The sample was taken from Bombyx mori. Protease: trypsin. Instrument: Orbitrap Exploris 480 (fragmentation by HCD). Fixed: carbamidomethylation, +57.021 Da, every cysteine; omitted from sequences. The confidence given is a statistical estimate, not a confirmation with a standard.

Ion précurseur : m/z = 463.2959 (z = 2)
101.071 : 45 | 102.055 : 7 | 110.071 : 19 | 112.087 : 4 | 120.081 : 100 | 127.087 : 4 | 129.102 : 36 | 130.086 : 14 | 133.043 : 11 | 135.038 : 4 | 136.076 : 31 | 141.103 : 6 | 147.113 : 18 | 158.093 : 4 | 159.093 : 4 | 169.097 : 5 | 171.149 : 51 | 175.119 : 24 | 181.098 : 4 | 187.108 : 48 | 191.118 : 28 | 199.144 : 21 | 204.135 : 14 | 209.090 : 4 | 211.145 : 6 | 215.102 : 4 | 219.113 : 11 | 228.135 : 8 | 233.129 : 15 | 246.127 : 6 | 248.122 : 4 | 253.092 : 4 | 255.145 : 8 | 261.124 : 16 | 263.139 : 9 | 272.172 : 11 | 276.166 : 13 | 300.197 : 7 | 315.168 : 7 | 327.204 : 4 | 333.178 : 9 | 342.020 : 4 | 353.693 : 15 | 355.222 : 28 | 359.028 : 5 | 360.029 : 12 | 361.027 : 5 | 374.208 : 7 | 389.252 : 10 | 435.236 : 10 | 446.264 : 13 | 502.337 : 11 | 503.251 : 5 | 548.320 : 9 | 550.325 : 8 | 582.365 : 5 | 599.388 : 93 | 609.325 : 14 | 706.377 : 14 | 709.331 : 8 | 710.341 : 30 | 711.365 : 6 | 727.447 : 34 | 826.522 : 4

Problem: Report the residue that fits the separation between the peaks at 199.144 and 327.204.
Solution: Subtraction gives 128.060, which matches the residue mass of glutamine (Q) (128.059).

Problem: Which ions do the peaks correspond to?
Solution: 101.071 = immonium Q | 112.087 = immonium R-NH3 | 158.093 = y1-NH3 | 171.149 = a2 | 175.119 = y1 | 199.144 = b2 | 276.166 = y2 | 300.197 = y5^2 | 327.204 = b3 | 355.222 = y6-H2O^2 | 389.252 = y3 | 502.337 = y4 | 582.365 = y5-NH3 | 599.388 = y5 | 727.447 = y6 | 826.522 = y7

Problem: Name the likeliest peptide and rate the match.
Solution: VVQPLLTR (99%)

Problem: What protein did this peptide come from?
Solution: SH3 domain-containing protein (A0A8R2CAG3), residues 365 to 372; number of other genes with the same peptide: 6.

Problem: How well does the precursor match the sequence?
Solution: Computed m/z 463.2951, giving +1.7 ppm error.

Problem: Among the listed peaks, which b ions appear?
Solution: b2 and b3.